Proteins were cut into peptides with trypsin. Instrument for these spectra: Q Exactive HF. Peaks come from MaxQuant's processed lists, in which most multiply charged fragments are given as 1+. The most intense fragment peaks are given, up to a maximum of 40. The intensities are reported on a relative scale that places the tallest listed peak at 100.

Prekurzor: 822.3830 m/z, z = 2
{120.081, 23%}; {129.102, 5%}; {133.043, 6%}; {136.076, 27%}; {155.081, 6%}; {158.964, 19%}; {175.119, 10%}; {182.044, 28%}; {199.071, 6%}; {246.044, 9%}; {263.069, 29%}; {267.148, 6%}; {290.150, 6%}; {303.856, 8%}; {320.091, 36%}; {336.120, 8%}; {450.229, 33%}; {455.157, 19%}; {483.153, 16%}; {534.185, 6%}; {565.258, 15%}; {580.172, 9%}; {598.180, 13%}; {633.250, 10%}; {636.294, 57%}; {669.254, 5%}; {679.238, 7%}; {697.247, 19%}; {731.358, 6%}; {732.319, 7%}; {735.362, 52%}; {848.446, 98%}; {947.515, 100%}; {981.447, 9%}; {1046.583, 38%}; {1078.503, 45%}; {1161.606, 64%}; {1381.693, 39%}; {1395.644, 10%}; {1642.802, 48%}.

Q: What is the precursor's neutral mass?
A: Computed: 1642.751 Da. Method: (m/z − 1.00728) × 2.

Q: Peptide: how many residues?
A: Residue count: 15.

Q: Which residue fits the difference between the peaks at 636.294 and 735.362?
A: For a gap of 99.068, the match is valine (V), with residue mass 99.068.

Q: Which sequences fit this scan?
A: DM(+15.99)GYDVVLVADSTSR
Reliability: 99%

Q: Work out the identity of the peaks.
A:
m/z 136.076: immonium Y
m/z 175.119: y1
m/z 199.071: b2-CH4SO
m/z 263.069: b2
m/z 320.091: b3
m/z 336.120: int(GYD)
m/z 450.229: y4
m/z 455.157: a4
m/z 483.153: b4
m/z 534.185: b5-CH4SO
m/z 565.258: y5
m/z 580.172: b5-H2O
m/z 598.180: b5
m/z 633.250: b6-CH4SO
m/z 636.294: y6
m/z 669.254: a6
m/z 679.238: b6-H2O
m/z 697.247: b6
m/z 732.319: b7-CH4SO
m/z 735.362: y7
m/z 848.446: y8
m/z 947.515: y9
m/z 1046.583: y10
m/z 1161.606: y11
m/z 1381.693: y13

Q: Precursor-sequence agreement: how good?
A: Theoretical m/z = 822.3827, thus error = +0.4 ppm.

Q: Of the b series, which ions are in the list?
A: b2, b3, b4, b5 and b6.

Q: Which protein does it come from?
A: A-type ATP synthase subunit A (atpA, A0A2K5ANP5), residues 321 to 335.